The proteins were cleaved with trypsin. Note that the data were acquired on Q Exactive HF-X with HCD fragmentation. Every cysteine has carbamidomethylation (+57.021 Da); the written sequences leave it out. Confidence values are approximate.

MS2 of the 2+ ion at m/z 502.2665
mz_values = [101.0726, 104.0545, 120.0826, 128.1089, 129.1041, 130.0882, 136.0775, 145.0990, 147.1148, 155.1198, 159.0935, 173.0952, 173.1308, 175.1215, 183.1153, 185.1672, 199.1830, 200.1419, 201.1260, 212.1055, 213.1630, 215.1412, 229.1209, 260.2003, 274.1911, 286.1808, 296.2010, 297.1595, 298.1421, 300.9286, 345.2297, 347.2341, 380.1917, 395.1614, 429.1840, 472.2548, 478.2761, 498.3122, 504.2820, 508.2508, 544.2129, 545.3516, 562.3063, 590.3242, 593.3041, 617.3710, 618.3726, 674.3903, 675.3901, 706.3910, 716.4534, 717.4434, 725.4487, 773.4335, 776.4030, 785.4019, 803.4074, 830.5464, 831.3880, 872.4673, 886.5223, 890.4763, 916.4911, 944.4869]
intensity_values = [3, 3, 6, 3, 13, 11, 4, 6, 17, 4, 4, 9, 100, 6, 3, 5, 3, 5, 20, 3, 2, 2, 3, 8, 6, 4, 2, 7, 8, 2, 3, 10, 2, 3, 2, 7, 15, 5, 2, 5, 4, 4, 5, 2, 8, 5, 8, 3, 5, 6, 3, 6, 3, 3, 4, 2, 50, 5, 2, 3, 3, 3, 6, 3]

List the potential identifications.
SLN(-17.03)IDMSLK
Probability correct: 0.90
Other candidates: none close

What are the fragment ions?
104.05 [M immonium], 129.10 [y1-H2O], 130.09 [y1-NH3], 147.11 [y1], 173.13 [a2], 183.12 [b2-H2O], 201.13 [b2], 229.12 [internal ID], 260.20 [y2], 297.16 [y5 2+], 298.14 [b3], 347.23 [y3], 478.28 [y4], 508.25 [b5-H2O], 593.30 [y5], 706.39 [y6], 785.40 [y7-H2O], 803.41 [y7], 916.49 [y8]

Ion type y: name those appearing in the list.
y1, y2, y3, y4, y5, y6, y7 and y8.

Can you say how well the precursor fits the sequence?
+12.8 ppm, based on a calculated m/z of 502.2601.

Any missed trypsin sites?
Zero missed sites.

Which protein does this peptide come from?
Aldehyde-alcohol dehydrogenase (adhE, A0AAW9JXB7, Carnobacterium maltaromaticum), residues 812 to 820.